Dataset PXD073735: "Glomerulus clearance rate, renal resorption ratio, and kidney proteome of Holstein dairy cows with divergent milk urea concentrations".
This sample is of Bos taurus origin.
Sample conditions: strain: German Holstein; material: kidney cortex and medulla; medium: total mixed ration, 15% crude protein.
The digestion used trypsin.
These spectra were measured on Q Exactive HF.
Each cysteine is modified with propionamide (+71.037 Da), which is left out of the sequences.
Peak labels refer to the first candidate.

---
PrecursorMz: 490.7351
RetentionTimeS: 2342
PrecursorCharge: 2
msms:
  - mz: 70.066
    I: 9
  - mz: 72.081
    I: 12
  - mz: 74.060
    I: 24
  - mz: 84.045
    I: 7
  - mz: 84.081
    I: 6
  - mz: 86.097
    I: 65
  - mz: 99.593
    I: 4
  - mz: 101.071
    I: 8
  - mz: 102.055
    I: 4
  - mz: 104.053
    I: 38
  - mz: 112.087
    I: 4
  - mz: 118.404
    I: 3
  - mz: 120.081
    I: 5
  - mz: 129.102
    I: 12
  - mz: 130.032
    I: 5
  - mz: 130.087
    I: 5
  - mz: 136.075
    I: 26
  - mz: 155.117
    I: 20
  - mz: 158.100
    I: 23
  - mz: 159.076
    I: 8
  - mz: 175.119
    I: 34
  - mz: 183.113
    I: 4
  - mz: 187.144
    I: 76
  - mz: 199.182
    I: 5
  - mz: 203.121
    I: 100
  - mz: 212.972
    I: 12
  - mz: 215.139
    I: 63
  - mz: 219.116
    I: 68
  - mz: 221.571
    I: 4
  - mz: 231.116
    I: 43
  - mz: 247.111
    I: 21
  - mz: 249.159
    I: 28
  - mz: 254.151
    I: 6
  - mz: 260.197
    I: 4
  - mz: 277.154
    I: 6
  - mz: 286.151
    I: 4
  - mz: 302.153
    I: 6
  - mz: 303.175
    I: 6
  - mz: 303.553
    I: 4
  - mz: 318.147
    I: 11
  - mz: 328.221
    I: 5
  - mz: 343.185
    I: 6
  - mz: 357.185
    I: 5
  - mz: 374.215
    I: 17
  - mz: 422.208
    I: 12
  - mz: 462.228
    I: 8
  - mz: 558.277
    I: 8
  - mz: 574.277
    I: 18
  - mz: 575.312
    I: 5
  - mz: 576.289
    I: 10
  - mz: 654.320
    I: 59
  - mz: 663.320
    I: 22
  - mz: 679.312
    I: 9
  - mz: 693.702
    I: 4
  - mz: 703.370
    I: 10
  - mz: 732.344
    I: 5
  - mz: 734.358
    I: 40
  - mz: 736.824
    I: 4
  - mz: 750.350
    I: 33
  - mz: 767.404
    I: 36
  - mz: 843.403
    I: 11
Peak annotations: 219.116 [a2], 734.358 [y6], 104.053 [imm(M)], 175.119 [y1], 663.320 [y5], 247.111 [b2], 374.215 [y3], 72.081 [imm(V)], 318.147 [b3], 576.289 [y4], 101.071 [imm(Q)], 558.277 [y4-H2O], 84.045 [imm(Q-NH3)], 254.151 [b3-CH4SO], 303.175 [y2], 357.185 [y3-NH3], 112.087 [imm(R-NH3)], 286.151 [y2-NH3], 183.113 [b2-CH4SO]
Peptide candidates:
#1 M[+15.9949]VASW[+15.9949]AQR: 90%
Mods: oxidation on M1 and oxidation on W5
Monoisotopic mass: 979.4546 Da
Precursor error: +1.1 ppm
Explained intensity: 29%
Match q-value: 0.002
Organism: Bos taurus
Order taken from the database: M1-V2